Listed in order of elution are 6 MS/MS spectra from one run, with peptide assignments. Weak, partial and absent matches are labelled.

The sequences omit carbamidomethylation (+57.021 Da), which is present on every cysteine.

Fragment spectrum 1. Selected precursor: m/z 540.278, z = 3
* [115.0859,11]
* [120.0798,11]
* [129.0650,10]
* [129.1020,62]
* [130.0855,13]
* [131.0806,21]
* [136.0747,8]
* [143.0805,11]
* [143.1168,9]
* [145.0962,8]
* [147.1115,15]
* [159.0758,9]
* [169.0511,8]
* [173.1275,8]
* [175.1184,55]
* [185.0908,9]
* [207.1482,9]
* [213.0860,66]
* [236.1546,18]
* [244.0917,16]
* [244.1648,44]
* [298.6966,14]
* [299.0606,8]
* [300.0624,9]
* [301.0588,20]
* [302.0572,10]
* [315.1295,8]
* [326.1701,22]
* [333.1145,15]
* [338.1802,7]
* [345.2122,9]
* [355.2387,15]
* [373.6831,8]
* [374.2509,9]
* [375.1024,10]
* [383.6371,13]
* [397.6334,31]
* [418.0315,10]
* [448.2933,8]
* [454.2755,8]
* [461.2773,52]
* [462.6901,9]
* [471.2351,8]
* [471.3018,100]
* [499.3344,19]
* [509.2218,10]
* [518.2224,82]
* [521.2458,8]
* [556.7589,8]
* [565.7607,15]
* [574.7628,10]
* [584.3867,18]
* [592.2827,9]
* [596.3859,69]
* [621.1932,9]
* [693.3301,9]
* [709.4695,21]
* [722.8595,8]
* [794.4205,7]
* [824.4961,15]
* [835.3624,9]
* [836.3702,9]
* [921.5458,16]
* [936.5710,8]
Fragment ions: 175.1184 is y1 +R, 374.2509 is y3 +AK, 471.3018 is y4 +P, 236.1546 is y4 2+, 584.3867 is y5 +I, 518.2224 is b9 2+, 574.7628 is b10 2+ +I, 722.8595 is b13 2+ +PAK, 454.2755 is y4-NH3, 509.2218 is b9-H2O 2+, 565.7607 is b10-H2O 2+
Peptide: NPQTGEEIKIPAKR plus a calcium ion in place of two protons (+37.947 Da), site not determined
Confidence in the match: very low, 25%
Runners-up: none in contention
Precursor neutral mass: 1617.812 Da

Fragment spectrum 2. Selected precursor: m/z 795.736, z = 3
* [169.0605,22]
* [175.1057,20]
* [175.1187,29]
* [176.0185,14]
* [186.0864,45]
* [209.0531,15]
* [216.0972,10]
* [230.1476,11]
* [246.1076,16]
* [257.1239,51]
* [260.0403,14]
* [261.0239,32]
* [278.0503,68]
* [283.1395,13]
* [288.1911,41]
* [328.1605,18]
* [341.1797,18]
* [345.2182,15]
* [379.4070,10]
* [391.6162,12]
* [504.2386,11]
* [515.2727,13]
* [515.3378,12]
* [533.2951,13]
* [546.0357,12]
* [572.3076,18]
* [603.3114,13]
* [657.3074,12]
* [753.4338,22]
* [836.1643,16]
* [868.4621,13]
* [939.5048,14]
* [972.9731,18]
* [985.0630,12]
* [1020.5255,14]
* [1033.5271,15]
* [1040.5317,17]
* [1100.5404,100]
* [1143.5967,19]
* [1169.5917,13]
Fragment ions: 175.1187 is y1 +R, 345.2182 is y3 +AV, 515.3378 is y5 +GI, 753.4338 is y7 +TH, 868.4621 is y8 +D, 939.5048 is y9 +A, 1040.5317 is y10 +T, 1169.5917 is y11 +E, 972.9731 is y18 2+, 1100.5404 is y21 2+ +AAI, 186.0864 is b2 +GQ, 257.1239 is b3 +A, 328.1605 is b4 +A, 657.3074 is b7 +ITN(+0.98), 1020.5255 is y19-H2O 2+, 169.0605 is b2-NH3
Peptide: GQAAITN(+0.98)MKDGKETADTHGIAVR
Confidence in the match: low, 60%
Runners-up: GQAAITNMKDGKETADTHGIAVR with an M+1 precursor (very low, 30%)
Either deamidation, or the instrument picked a heavier isotope.
Precursor neutral mass: 2384.186 Da

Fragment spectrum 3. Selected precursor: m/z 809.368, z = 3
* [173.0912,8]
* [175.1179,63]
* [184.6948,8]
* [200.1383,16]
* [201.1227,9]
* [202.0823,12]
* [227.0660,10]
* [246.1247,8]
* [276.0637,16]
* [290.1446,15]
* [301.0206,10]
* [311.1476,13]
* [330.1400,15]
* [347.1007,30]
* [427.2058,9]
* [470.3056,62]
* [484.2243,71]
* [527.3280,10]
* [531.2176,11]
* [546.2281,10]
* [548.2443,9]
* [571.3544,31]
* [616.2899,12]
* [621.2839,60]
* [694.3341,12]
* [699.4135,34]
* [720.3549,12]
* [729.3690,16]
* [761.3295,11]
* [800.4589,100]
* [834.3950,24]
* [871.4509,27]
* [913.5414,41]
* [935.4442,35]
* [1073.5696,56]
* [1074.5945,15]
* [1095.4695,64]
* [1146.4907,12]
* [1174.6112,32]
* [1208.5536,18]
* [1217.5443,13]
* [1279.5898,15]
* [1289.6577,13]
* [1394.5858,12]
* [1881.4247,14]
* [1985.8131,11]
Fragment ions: 175.1179 is y1 +R, 290.1446 is y2 +D, 427.2058 is y3 +H, 484.2243 is y4 +G, 621.2839 is y5 +H, 311.1476 is y5 2+, 720.3549 is y6 +V, 834.3950 is y7 +N, 935.4442 is y8 +T, 1095.4695 is y9 +C, 548.2443 is y9 2+, 1208.5536 is y10 +L, 1279.5898 is y11 +A, 200.1383 is b2 +KA, 616.2899 is b6, 729.3690 is b7 +L, 871.4509 is b9 +AA, 1146.4907 is b11 +CD, 1217.5443 is b12 +A, 173.0912 is internal AT, 276.0637 is internal CD, 347.1007 is internal ACD
Peptide: KATAEDLAACDALCTNVHGHDR with an M+1 precursor
Confidence in the match: very high, 99%
Runners-up: none in contention
Bond coverage: 15 of 21
Precursor neutral mass: 2425.082 Da (M+1 peak)

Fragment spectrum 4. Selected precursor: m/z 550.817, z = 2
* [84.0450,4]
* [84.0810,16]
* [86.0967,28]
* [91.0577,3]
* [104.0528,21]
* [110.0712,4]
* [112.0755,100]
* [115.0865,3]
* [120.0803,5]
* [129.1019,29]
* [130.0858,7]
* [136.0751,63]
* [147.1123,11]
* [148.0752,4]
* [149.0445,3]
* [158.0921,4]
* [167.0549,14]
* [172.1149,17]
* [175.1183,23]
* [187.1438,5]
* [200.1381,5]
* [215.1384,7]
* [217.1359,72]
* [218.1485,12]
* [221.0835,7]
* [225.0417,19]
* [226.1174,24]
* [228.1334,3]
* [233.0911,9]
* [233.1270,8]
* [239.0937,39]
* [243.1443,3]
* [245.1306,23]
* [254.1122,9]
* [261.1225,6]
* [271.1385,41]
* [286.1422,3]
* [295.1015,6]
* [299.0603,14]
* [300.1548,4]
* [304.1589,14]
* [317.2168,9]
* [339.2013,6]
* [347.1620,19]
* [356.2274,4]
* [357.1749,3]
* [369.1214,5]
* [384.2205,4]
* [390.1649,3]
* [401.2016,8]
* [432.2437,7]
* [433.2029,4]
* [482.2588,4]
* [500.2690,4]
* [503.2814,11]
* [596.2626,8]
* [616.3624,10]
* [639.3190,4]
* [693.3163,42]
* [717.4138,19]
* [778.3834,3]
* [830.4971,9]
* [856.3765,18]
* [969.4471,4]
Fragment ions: 147.1123 is y1 +K, 218.1485 is y2 +A, 317.2168 is y3 +V, 432.2437 is y4 +D, 503.2814 is y5 +A, 616.3624 is y6 +I, 717.4138 is y7 +T, 830.4971 is y8 +I, 271.1385 is b2 +K(+27.99)N, 384.2205 is b3 +I, 130.0858 is y1-NH3, 200.1381 is y2-H2O, 254.1122 is b2-NH3, 129.1019 is a1, 243.1443 is a2, 356.2274 is a3, 300.1548 is internal IAD, 357.1749 is internal ADVA, 401.2016 is internal TIAD, 84.0810 is imm. K-NH3, 86.0967 is imm. L/I
Peptide: K(+27.99)NITIADVAK
Confidence in the match: high, 90%
Runners-up: none in contention
Bond coverage: 8 of 9
Precursor neutral mass: 1099.619 Da

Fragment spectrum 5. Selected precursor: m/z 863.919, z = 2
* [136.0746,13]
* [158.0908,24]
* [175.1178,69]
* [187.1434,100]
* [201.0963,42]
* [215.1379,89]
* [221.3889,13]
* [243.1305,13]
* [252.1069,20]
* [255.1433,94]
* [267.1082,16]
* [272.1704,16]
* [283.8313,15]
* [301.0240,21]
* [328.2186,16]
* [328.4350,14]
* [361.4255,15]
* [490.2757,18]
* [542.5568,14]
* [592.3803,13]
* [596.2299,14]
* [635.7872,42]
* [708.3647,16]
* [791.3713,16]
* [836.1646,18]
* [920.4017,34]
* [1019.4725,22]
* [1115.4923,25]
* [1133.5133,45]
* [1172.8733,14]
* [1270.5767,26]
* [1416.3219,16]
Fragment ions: 175.1178 is y1 +R, 490.2757 is y3 +IW(+15.99), 791.3713 is y6 +EGD, 920.4017 is y7 +E, 1019.4725 is y8 +V, 1133.5133 is y9 +N, 1270.5767 is y10 +H, 635.7872 is y10 2+, 215.1379 is b2 +TL, 328.2186 is b3 +L, 708.3647 is b6 +EHN, 158.0908 is y1-NH3, 1115.4923 is y9-H2O, 187.1434 is a2, 243.1305 is internal LE, 252.1069 is internal HN, 267.1082 is internal EH
Peptide: TLLEHNVEEGDIW(+15.99)R
Confidence in the match: moderate, 75%
Runners-up: none in contention
Precursor neutral mass: 1725.823 Da

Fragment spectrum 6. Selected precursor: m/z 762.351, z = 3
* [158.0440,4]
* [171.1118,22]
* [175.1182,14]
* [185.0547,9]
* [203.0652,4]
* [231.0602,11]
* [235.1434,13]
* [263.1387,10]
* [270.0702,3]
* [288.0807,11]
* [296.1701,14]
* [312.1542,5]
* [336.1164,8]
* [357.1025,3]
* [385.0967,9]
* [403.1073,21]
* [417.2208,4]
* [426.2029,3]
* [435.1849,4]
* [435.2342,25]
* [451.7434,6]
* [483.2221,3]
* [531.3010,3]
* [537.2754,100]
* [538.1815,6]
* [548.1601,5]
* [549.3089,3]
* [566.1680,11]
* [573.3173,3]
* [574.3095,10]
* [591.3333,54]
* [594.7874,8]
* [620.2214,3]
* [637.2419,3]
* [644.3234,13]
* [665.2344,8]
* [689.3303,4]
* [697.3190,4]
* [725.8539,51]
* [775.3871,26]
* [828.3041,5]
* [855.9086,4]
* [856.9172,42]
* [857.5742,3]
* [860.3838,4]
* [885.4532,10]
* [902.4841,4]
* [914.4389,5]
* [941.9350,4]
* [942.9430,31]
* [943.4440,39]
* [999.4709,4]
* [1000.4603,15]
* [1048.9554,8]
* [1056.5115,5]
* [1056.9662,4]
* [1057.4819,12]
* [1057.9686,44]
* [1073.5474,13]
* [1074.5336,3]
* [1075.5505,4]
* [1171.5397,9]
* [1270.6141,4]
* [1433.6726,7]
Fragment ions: 175.1182 is y1 +R, 435.2342 is y3 +PY, 591.3333 is y4 +R, 296.1701 is y4 2+, 902.4841 is y7 +PVD, 451.7434 is y7 2+, 1073.5474 is y9 +GN, 537.2754 is y9 2+, 594.7874 is y10 2+ +D, 644.3234 is y11 2+ +V, 725.8539 is y12 2+ +Y, 775.3871 is y13 2+ +V, 856.9172 is y14 2+ +Y, 914.4389 is y15 2+ +D, 942.9430 is y16 2+ +G, 1000.4603 is y17 2+ +D, 1057.9686 is y18 2+ +N(+0.98), 171.1118 is b2 +GI, 417.2208 is y3-H2O, 574.3095 is y4-NH3, 689.3303 is y5-NH3, 885.4532 is y7-NH3, 1056.5115 is y9-NH3, 1171.5397 is y10-NH3, 1270.6141 is y11-NH3, 1433.6726 is y12-NH3, 1048.9554 is y18-H2O 2+, 203.0652 is internal N(+0.98)D-CO, 231.0602 is internal N(+0.98)D, 235.1434 is internal YV-CO, 263.1387 is internal YV, 288.0807 is internal N(+0.98)DG, 312.1542 is internal PVD, 336.1164 is internal GDY, 403.1073 is internal N(+0.98)DGD, 426.2029 is internal YVY, 435.1849 is internal GDYV, 943.4440 is y16 2+ isotope
Peptide: GIN(+0.98)DGDYVYVDGNPVDRPYR
Confidence in the match: very high, 98%
Runners-up: none in contention
Bond coverage: 14 of 19
Precursor neutral mass: 2284.031 Da

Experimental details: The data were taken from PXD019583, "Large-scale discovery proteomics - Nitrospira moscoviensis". Sample: Nitrospira moscoviensis. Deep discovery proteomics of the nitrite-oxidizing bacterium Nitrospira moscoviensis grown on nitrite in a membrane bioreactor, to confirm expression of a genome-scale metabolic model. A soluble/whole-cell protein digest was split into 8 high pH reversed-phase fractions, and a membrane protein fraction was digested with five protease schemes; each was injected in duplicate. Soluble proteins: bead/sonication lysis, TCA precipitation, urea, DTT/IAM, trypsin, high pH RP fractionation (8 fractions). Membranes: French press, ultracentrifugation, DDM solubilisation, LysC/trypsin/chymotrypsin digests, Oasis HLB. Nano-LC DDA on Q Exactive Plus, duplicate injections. Conditions of this sample: run type: fraction series; strain: M-1; genome: NZ_CP011801.1; material: cells; medium: NOB mineral salts medium with nitrite; setting: membrane bioreactor, steady state; extract: soluble protein fraction, high pH reversed-phase fractionated; fraction: high pH fraction 3. Proteolysis was carried out with trypsin.